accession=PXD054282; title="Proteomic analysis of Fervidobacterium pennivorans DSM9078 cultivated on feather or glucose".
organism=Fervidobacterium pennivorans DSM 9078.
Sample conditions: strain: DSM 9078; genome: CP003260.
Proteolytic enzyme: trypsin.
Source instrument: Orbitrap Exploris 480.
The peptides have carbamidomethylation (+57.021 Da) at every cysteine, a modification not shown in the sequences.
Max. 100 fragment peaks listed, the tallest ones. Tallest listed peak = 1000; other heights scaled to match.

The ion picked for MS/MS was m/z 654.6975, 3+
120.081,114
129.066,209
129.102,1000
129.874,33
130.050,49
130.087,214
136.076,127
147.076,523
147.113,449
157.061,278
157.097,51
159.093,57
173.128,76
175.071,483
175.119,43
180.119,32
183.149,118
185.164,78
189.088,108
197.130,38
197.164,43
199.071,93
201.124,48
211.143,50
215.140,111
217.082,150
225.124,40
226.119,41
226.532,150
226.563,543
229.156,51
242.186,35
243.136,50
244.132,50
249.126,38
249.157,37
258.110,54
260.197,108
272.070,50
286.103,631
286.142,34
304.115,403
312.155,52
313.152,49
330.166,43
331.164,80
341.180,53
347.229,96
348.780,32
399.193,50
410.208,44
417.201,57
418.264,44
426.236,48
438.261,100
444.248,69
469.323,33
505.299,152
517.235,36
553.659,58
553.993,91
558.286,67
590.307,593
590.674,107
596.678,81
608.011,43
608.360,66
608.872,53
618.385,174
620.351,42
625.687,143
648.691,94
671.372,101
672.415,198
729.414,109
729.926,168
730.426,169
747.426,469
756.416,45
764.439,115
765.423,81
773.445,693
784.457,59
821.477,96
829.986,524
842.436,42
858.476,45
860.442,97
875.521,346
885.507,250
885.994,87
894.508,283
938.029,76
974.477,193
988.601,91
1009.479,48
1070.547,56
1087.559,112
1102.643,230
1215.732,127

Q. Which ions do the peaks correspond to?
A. 147.11 y1, 260.20 y2, 347.23 y3, 418.26 y4, 505.30 y5, 618.39 y6, 747.43 y7, 875.52 y8, 438.26 y8^2, 988.60 y9, 1102.64 y10, 1215.73 y11, 608.36 y11^2, 672.42 y12^2, 729.93 y13^2, 773.45 y14^2, 829.99 y15^2, 553.66 y15^3, 894.51 y16^2, 596.68 y16^3, 938.03 y17^2, 625.69 y17^3, 175.07 b2, 304.12 b3, 417.20 b4, 860.44 b8, 974.48 b9, 1087.56 b10, 129.10 y1-H2O, 130.09 y1-NH3, 242.19 y2-H2O, 201.12 y4-NH3^2, 729.41 y7-H2O, 764.44 y14-H2O^2, 821.48 y15-NH3^2, 885.51 y16-H2O^2, 885.99 y16-NH3^2, 157.06 b2-H2O, 286.10 b3-H2O, 399.19 b4-H2O, 842.44 b8-H2O, 1070.55 b10-NH3, 147.08 a2, 648.69 precursor-H2O^3, 189.09 int SE-CO, 199.07 int SE-H2O, 215.14 int EL-CO, 217.08 int SE, 225.12 int EL-H2O, 243.14 int EL, 312.16 int SEL-H2O, 313.15 int SDK-H2O, 330.17 int SEL, 331.16 int SDK, 444.25 int LSDK, 553.99 y15^3+i, 730.43 y13^2+i

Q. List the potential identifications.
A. SSELSDKLNIKELSASLK
How sure: 0.99